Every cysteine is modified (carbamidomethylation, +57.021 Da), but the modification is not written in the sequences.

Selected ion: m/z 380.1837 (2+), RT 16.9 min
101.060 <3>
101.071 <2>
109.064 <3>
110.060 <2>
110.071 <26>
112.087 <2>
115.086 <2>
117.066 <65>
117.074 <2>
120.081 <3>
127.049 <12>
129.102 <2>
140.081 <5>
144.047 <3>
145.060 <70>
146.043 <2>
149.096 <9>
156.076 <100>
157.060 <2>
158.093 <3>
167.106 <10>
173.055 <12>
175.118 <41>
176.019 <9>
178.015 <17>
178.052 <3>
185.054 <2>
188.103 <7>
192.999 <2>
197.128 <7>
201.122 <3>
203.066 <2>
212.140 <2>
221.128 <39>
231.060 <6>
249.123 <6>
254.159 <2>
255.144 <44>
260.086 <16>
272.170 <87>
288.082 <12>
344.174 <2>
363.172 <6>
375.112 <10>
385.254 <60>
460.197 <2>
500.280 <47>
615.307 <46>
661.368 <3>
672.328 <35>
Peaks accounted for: y_1 175.118 | y_2 272.170 | y_3 385.254 | y_4 500.280 | y_5 615.307 | y_6 672.328 | b_2 145.060 | b_3 260.086 | b_4 375.112 | y_1-NH3 158.093 | y_2-H2O 254.159 | y_2-NH3 255.144 | b_2-H2O 127.049 | a_2 117.066 | GD internal 173.055 | DD-CO internal 203.066 | DD internal 231.060 | GDD internal 288.082 | imm R-NH3 112.087
ID: SGDDIPR
Estimated probability: 99%
Molecular formula: C30H50N10O13
Theoretical neutral mass: 758.3559 Da
Precursor error: -4.0 ppm
Backbone bonds with an ion: 6 of 6
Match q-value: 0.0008
Neutral mass: 758.353 Da
Order taken from the database: none

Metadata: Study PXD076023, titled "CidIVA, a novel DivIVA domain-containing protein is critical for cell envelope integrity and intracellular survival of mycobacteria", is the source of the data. Sample conditions: organism: Mycobacterium smegmatis; material: cell lysate immunoprecipitate; treatment: anti-FLAG pull-down; time: 12 h growth. Proteolysis: trypsin. Spectra were acquired by HCD fragmentation; the instrument was orbitrap.